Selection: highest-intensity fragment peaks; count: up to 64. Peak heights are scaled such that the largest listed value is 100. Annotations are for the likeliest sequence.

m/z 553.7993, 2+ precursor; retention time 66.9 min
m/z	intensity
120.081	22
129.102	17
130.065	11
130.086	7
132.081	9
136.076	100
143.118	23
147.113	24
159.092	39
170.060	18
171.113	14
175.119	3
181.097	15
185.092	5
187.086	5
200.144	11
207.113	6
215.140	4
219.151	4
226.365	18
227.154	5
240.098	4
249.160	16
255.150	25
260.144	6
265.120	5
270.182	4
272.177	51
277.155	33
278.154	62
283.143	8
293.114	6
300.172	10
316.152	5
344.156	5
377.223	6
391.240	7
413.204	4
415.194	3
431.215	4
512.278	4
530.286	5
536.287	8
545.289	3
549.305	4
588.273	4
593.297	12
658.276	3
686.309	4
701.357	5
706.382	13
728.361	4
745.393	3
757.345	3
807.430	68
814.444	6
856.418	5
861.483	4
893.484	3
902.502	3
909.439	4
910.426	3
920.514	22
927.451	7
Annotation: y1 +K 147.113 | y2 +M 278.154 | y3 +V 377.223 | y5 +SE 593.297 | y6 +L 706.382 | y7 +T 807.430 | y8 +L 920.514 | b2 +WL 300.172 | y1-18 129.102 | y1-17 130.086 | y2-18 260.144 | y8-18 902.502 | a2 272.177 | precursor-17(2+) 545.289 | internal SEV 316.152 | internal TLSE 431.215 | imm W 159.092
Candidate sequences:
  WLTLSEVMK: 99%
Modified residues: none | Chemical formula: C51H83N11O14S | Calculated mass: 1105.5842 Da | Precursor error: -0.1 ppm | Matched intensity: 43% | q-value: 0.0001 | Measured neutral mass: 1105.584 Da | Stretches of unproven order: S5-E6

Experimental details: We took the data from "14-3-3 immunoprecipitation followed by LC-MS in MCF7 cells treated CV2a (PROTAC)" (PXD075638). The specimen is from Homo sapiens. Conditions of this sample: strain: MCF7; material: cells; extract: pan-14-3-3 immunoprecipitation. Proteolytic enzyme: trypsin. The fragmentation method was HCD, and the measurements were made on Orbitrap Exploris 480.